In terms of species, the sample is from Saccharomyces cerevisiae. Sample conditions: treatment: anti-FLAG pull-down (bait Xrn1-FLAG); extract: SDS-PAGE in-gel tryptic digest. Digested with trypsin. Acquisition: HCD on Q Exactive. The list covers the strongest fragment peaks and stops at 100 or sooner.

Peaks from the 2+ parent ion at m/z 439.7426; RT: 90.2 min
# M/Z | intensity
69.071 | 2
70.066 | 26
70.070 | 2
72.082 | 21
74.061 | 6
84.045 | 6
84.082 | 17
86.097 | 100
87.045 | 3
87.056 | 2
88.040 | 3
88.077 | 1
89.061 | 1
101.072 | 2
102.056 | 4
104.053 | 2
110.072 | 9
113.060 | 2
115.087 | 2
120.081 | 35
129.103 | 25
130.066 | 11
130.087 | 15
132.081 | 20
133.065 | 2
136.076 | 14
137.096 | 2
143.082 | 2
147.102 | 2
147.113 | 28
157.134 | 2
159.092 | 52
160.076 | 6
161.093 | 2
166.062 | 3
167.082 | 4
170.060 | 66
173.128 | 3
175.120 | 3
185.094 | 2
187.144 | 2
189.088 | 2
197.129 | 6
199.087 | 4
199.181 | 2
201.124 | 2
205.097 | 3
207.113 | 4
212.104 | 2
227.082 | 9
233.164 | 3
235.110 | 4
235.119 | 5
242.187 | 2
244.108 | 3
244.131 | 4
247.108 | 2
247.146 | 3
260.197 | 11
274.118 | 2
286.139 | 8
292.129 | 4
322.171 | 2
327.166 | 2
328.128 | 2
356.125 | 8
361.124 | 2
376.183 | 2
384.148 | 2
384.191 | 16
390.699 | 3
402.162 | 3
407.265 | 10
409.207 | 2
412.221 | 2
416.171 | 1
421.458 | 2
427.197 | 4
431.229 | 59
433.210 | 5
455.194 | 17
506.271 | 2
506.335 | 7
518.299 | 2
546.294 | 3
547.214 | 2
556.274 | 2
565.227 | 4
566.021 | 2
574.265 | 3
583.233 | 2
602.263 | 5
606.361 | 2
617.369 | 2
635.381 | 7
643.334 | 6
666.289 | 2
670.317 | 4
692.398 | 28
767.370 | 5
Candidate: WGEVFLK
Confidence: very high
Modifications: none
Theoretical neutral mass: 877.4698 Da
Share of listed intensity explained: 54%
Precursor neutral mass: 877.471 Da
Peak assignments: {"147.113": "y1", "260.197": "y2", "407.265": "y3", "506.335": "y4", "635.381": "y5", "692.398": "y6", "244.108": "b2", "129.103": "y1-H2O", "130.087": "y1-NH3", "242.187": "y2-H2O", "617.369": "y5-H2O", "431.229": "prec-NH3^2", "247.146": "int. VF", "286.139": "int. GEV", "433.210": "int. GEVF", "72.082": "imm(V)", "84.045": "imm(E-H2O)", "84.082": "imm(K-NH3)", "86.097": "imm(L/I)", "102.056": "imm(E)", "120.081": "imm(F)", "159.092": "imm(W)"}
Likely also present: LPNFFDK [z=2] - y3 409.207, y4 556.274, y5 670.317, y6 767.370